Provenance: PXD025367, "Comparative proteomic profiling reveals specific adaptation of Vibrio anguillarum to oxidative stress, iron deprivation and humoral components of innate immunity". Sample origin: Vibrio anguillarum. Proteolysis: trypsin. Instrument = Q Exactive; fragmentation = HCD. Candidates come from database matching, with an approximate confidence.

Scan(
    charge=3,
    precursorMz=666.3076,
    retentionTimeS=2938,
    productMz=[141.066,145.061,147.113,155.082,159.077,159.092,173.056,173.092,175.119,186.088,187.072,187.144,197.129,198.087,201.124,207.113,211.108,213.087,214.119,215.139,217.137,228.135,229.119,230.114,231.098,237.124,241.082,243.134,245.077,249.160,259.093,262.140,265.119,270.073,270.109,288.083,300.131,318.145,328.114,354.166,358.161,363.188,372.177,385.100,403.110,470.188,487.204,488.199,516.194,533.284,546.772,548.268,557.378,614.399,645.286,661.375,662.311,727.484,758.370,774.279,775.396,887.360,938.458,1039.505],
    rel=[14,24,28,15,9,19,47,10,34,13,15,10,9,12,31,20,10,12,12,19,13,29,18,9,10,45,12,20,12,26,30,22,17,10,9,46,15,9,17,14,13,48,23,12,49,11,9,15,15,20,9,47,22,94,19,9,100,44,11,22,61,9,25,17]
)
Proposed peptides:
1. DGDDIEELATYINGQTDK: 99%
Mods: none
Calculated monoisotopic mass: 1995.8909 Da
Error: +5.0 ppm
Explained intensity: 67%
Bond coverage: 14 of 17
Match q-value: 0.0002
Neutral mass: 1995.901 Da
Stretches of unproven order: D1-G2, G14-Q15
Annotation: 145.061: a2; 147.113: y1; 173.056: b2; 173.092: y3-18(2+); 186.088: int(GQ); 201.124: int(DI-28); 215.139: int(IE-28); 228.135: int(IN); 229.119: int(DI); 230.114: int(QT); 231.098: int(EE-28); 237.124: y4-18(2+); 241.082: int(EE-18); 243.134: int(IE); 259.093: int(EE); 262.140: y2; 265.119: int(TY); 270.073: b3-18; 288.083: b3; 300.131: int(NGQ); 354.166: int(IEE-18); 358.161: int(DIE); 363.188: y3; 372.177: int(IEE); 385.100: b4-18; 403.110: b4; 487.204: int(DIEE); 488.199: a5; 516.194: b5; 546.772: y10-18(2+); 548.268: y5; 645.286: y6-17; 662.311: y6; 758.370: y7-17; 774.279: b7; 775.396: y7; 887.360: b8; 938.458: y8; 1039.505: y9